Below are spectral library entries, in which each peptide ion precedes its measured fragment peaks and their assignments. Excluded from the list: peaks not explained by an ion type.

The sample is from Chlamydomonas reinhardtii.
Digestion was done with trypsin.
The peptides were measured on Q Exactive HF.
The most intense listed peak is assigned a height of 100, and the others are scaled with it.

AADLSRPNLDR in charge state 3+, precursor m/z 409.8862
143.082 6 b2
158.093 4 y1-NH3
175.119 22 y1
201.124 11 int LS
429.233 27 y7^2+
440.217 4 b5-H2O
485.774 50 y8^2+
543.291 100 y9^2+
569.804 5 y10-H2O^2+
578.806 29 y10^2+
614.331 48 b6
840.431 24 y7-NH3
Certainty: very strong

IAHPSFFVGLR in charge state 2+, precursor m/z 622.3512
110.072 3 immonium H
175.119 1 y1
235.119 1 int HP
304.177 2 b3-H2O
322.187 6 b3
521.282 4 y9-H2O^2+
591.359 2 y5
738.430 3 y6
807.446 2 y7-H2O
825.459 10 y7
904.500 5 y8-H2O
922.514 100 y8
1059.568 3 y9
Certainty: very strong